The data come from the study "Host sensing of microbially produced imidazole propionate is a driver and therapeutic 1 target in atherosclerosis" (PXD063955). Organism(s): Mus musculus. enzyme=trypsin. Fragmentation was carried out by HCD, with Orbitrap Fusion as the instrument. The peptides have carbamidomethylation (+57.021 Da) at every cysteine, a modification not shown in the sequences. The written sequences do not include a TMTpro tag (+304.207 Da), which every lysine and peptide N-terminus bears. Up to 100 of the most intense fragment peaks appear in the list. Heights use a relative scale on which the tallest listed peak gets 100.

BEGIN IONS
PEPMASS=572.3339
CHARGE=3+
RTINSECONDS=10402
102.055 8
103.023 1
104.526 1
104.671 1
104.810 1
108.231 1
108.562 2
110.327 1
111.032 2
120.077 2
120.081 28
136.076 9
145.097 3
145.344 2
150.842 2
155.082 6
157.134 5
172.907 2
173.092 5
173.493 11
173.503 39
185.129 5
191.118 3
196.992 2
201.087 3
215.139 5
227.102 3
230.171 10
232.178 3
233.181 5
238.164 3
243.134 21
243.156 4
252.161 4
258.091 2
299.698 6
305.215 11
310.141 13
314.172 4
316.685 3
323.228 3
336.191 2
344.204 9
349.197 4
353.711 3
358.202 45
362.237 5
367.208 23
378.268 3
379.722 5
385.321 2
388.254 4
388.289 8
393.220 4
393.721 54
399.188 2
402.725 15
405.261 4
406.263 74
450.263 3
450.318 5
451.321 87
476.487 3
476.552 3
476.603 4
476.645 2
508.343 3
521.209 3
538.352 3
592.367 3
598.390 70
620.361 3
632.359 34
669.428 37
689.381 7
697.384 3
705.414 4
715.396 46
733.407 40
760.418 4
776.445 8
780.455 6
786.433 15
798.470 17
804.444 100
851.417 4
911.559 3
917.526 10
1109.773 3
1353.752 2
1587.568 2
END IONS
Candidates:
- TPETALEAFK, probability 99%
PTMs: only the fixed ones
Calculated mass: 1713.9798 Da
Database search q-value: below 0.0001
Source protein: Isoform 5 of Formin-1 (Fmn1, Q05860-5)
Position in protein: 396-405
Taxon: Mus musculus
Neutral mass: 1713.980 Da
Identified fragments: 102.055 immonium E | 120.081 immonium F | 145.097 TA-CO internal | 155.082 TA-H2O internal | 157.134 AL-CO internal | 173.092 TA internal | 185.129 AL internal | 201.087 EA internal | 215.139 LE-CO internal | 227.102 PE internal | 243.134 LE internal | 299.698 y2²⁺ | 305.215 cleaved tag | 314.172 ALE internal | 378.268 a1 | 399.188 PETA internal | 406.263 b1 | 451.321 y1 | 598.390 y2 | 632.359 b3 | 669.428 y3 | 705.414 a4 | 715.396 b4-H2O | 733.407 b4 | 776.445 a5 | 780.455 y4-H2O | 786.433 b5-H2O | 798.470 y4 | 804.444 b5 | 911.559 y5 | 917.526 b6